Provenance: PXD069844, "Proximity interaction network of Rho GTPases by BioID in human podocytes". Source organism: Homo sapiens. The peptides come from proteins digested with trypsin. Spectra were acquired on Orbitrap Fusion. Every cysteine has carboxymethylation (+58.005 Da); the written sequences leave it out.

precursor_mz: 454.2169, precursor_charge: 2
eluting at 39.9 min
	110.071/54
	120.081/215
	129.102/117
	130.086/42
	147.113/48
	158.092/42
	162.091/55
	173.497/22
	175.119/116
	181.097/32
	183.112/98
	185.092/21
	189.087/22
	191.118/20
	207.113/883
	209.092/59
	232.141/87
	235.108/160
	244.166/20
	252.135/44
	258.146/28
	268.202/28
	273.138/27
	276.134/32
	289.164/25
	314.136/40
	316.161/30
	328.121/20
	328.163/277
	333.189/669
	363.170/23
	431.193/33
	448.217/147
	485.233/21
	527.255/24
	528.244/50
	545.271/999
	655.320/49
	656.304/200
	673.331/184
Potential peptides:
#1 SFQPDTGR [99%]
Elemental formula: C38H58N12O14 | Calculated monoisotopic mass: 906.4195 Da | Explained intensity: 85% | Backbone bonds with an ion: 6 of 7 | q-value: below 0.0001 | Species: Homo sapiens | Measured neutral mass: 906.419 Da
Marked peaks:
	110.071/54 = ?
	120.081/215 = immonium F
	129.102/117 = ?
	130.086/42 = ?
	147.113/48 = ?
	158.092/42 = y1-NH3
	162.091/55 = ?
	173.497/22 = ?
	175.119/116 = y1
	181.097/32 = ?
	183.112/98 = ?
	185.092/21 = ?
	189.087/22 = ?
	191.118/20 = ?
	207.113/883 = a2
	209.092/59 = ?
	232.141/87 = y2
	235.108/160 = b2
	244.166/20 = ?
	252.135/44 = ?
	258.146/28 = ?
	268.202/28 = ?
	273.138/27 = y5²⁺
	276.134/32 = FQ internal
	289.164/25 = ?
	314.136/40 = PDT internal
	316.161/30 = y3-NH3
	328.121/20 = ?
	328.163/277 = y6-H2O²⁺
	333.189/669 = y3
	363.170/23 = b3
	431.193/33 = y4-NH3
	448.217/147 = y4
	485.233/21 = ?
	527.255/24 = y5-H2O
	528.244/50 = y5-NH3
	545.271/999 = y5
	655.320/49 = y6-H2O
	656.304/200 = y6-NH3
	673.331/184 = y6